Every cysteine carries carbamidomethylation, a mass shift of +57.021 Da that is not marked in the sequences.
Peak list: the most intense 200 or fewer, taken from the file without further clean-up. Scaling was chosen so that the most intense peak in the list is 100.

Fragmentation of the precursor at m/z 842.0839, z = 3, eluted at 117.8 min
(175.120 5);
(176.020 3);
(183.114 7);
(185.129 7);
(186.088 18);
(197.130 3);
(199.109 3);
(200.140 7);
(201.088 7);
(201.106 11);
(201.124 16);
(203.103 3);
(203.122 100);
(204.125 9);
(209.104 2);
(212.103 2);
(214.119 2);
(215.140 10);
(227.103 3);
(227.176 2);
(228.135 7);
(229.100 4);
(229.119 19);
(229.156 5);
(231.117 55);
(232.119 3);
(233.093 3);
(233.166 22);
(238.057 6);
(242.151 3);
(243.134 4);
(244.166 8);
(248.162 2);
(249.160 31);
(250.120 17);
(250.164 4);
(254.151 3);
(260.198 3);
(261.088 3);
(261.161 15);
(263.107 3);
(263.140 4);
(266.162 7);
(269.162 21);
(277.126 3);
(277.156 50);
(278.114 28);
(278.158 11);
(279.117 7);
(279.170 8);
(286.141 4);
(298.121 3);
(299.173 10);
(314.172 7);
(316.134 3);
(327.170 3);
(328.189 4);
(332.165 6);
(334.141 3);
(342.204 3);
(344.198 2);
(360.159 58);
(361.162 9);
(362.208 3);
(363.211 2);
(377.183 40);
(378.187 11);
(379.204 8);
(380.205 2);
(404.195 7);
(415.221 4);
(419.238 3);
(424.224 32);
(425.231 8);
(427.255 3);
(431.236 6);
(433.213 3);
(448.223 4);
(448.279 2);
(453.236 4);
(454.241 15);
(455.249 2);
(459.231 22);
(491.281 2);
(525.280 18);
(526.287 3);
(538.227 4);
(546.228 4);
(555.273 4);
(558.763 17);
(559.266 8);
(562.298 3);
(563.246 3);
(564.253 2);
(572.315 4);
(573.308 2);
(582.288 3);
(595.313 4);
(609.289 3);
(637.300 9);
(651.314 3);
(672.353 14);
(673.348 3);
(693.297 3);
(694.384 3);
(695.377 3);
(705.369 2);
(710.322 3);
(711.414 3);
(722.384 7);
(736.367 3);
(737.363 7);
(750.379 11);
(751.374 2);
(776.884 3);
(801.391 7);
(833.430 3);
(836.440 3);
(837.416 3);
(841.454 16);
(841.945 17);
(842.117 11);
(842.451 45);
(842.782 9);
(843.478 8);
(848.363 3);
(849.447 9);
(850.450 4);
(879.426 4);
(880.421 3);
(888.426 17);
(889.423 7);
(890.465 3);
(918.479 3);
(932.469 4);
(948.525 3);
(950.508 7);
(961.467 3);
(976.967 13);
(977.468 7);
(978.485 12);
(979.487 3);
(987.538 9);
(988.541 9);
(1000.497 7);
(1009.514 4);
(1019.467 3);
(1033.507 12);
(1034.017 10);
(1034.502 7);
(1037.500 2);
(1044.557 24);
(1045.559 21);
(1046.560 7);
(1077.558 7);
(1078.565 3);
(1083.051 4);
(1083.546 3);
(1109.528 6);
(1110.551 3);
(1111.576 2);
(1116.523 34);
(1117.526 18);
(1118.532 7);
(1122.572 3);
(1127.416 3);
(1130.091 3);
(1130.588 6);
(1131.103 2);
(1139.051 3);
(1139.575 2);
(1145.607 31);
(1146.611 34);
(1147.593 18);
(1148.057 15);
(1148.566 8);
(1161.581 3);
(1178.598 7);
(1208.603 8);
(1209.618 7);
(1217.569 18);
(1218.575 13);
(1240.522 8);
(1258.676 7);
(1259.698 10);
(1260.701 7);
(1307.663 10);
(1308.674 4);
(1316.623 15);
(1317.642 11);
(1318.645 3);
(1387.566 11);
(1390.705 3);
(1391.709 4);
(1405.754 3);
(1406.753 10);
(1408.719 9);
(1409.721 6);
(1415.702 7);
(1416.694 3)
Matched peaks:
269.162 → y2
454.241 → y4
525.280 → y5
263.140 → y5²⁺
672.353 → y6
801.391 → y7
888.426 → y8
1019.467 → y9
1116.523 → y10
558.763 → y10²⁺
1217.569 → y11
609.289 → y11²⁺
1316.623 → y12
1415.702 → y13
776.884 → y14²⁺
976.967 → y18²⁺
1033.507 → y19²⁺
1083.051 → y20²⁺
231.117 → b2
360.159 → b3
459.231 → b4
572.315 → b5
1109.528 → b10
555.273 → b10²⁺
1208.603 → b11
1307.663 → b12
1408.719 → b13
1139.051 → y21-NH3²⁺
1390.705 → b13-H2O
203.122 → a2
332.165 → a3
431.236 → a4
183.114 → VT-H2O internal
185.129 → LA internal
186.088 → GQ internal
199.109 → TP internal
201.088 → AE internal
201.106 → PM-CO internal
201.124 → VT internal
209.104 → AH internal
229.100 → PM internal
229.119 → VE internal
242.151 → QI internal
298.121 → PMS-H2O internal
299.173 → GQI internal
314.172 → LAE internal
316.134 → PMS internal
328.189 → VEV internal
342.204 → EVL internal
404.195 → FAGQ internal
204.125 → a2 isotope
232.119 → b2 isotope
361.162 → b3 isotope
526.287 → y5 isotope
559.266 → y10²⁺ isotope
889.423 → y8 isotope
977.468 → y18²⁺ isotope
1034.017 → y19²⁺ isotope
1083.546 → y20²⁺ isotope
1117.526 → y10 isotope
1118.532 → y10 2nd isotope
1218.575 → y11 isotope
1308.674 → b12 isotope
1391.709 → b13-H2O isotope
1409.721 → b13 isotope
1416.694 → y13 isotope
Hits:
* MVEVLAEEAHVVTPMSEFAGQIH - 99%
PTMs: none; Monoisotopic mass: 2523.2138 Da; Precursor mass error: +6.4 ppm; Backbone bonds with an ion: 16 of 22; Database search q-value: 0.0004; Protein: Vitellogenin (NEMVEDRAFT_v1g205229, A7S177); Taxon: Nematostella vectensis; Residues whose order the peaks leave open: M1-V2, A6-A9, G20-Q21, I22-H23

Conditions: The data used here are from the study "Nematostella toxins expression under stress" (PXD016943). The sample analysed here came from Nematostella vectensis. Protease: trypsin. Spectra were recorded on Q Exactive using HCD fragmentation.